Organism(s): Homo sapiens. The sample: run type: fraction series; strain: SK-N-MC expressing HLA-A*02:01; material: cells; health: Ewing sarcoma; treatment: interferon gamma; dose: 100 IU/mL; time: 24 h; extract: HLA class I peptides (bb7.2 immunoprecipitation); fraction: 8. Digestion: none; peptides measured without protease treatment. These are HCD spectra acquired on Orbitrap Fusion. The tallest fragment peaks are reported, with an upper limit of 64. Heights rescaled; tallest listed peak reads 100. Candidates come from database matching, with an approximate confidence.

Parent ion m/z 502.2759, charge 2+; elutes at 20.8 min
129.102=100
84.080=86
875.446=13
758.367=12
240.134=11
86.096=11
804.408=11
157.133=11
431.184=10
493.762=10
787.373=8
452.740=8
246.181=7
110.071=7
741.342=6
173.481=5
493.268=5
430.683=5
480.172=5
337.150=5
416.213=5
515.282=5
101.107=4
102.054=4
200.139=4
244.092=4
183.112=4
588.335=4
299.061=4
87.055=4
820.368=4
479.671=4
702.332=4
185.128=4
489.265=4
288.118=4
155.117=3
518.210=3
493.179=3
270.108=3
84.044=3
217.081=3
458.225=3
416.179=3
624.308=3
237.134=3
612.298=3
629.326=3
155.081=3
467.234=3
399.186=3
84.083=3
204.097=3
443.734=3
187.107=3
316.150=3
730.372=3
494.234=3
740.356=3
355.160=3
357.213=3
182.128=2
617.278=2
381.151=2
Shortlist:
1) KATDVNEKV (prob. 99%)
PTMs: none; Elemental formula: C42H74N12O16; Calculated mass: 1002.5346 Da; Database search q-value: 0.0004; Neutral mass: 1002.537 Da
Interpreted peaks: imm. K-17 = 84.080, y(8) = 875.446, b(7) = 758.367, y(7) = 804.408, p-17^2 = 493.762, y(2) = 246.181, b(7)-17 = 741.342, p-18^2 = 493.268, b(4) = 416.213, b(5) = 515.282, a(1) = 101.107, imm. E = 102.054, b(2) = 200.139, b(2)-17 = 183.112, y(5) = 588.335, imm. N = 87.055, y(4) = 489.265, int. ATD = 288.118, int. ATD-18 = 270.108, imm. E-18 = 84.044, b(6)-17 = 612.298, b(6) = 629.326, b(4)-17 = 399.186, b(8)^2 = 443.734, int. TDV = 316.150, a(7) = 730.372, b(7)-18 = 740.356, y(3)-18 = 357.213, b(2)-18 = 182.128